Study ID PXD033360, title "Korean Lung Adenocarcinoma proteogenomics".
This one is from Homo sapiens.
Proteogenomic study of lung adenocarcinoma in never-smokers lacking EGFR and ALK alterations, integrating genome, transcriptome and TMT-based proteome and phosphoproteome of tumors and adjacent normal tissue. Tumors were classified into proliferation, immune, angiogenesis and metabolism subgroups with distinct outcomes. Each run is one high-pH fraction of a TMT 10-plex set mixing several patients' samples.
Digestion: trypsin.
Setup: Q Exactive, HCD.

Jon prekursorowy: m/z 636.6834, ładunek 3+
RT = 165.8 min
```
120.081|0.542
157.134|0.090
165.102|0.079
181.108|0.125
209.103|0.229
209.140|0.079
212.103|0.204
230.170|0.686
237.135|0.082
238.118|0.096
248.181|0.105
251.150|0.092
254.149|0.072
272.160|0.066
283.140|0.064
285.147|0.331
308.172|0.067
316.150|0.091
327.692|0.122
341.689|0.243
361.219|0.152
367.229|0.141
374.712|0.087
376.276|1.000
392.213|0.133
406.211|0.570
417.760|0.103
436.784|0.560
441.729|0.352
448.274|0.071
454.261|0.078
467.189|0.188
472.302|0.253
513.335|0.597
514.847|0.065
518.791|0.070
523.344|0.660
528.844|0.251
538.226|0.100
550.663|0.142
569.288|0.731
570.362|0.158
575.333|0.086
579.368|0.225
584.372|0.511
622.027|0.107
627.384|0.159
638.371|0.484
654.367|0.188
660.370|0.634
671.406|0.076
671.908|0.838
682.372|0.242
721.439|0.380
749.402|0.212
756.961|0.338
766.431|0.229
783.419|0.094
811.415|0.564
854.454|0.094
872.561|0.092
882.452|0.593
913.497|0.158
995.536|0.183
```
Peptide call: (+229.16)-HSDLEALFQDFK(+229.16)
Chance of being right: 99%
Calculated mass: 1907.0195 Da | Precursor error: +4.7 ppm | Matched intensity: 52% | Backbone bonds with an ion: 11 of 11 | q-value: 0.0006 | Protein match: Bridge-like lipid transfer protein family member 3B (BLTP3B, A0JNW5) | Measured neutral mass: 1907.028 Da
Fragment matches:
y1	376.276
y2	523.344
y3	638.371
y4	766.431
y5	913.497
b1	367.229
b2	454.261
b3	569.288
b3 2+	285.147
b4	682.372
b4 2+	341.689
b5	811.415
b5 2+	406.211
b6	882.452
b6 2+	441.729
b7	995.536
y4-NH3	749.402
y4-H2O 2+	374.712
a5	783.419
a6	854.454
SDL internal	316.150
FQDF internal	538.226
imm F	120.081
tag ion	230.170